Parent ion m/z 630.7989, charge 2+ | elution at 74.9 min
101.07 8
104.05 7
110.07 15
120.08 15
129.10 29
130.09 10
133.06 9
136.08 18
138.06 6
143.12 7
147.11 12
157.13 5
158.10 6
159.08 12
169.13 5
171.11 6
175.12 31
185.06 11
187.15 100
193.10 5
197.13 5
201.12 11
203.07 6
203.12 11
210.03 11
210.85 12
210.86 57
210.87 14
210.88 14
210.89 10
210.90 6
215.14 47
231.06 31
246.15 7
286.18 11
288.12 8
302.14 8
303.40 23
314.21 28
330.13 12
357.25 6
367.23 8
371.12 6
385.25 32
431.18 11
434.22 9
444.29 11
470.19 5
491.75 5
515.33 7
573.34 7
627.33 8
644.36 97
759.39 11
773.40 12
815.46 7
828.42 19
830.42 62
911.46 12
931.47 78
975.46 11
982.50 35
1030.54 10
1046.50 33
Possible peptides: {"DDVTGEPLMQR": "high, 99%"}
Modified residues: none | Formula: C51H85N15O20S | Calculated monoisotopic mass: 1259.5816 Da | Mass error: +1.3 ppm | Matched intensity: 35% | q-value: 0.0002 | Protein match: GTP:AMP phosphotransferase, mitochondrial (Ak3, Q9VGU6) | Residues: 149-159 | Protein's organism: Drosophila melanogaster | Observed mass: 1259.583 Da
Fragment ions:
101.07  imm. Q
104.05  imm. M
175.12  y1
203.07  a2
231.06  b2
288.12  int(TGE)
302.14  a3
330.13  b3
431.18  b4
434.22  y3
470.19  b5-H2O
627.33  y5-NH3
644.36  y5
773.40  y6
830.42  y7
931.47  y8
1030.54  y9

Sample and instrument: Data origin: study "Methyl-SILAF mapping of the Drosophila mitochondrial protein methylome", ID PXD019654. Species sampled: Drosophila melanogaster. Protein digestion was performed with trypsin. MS/MS fragmentation: HCD.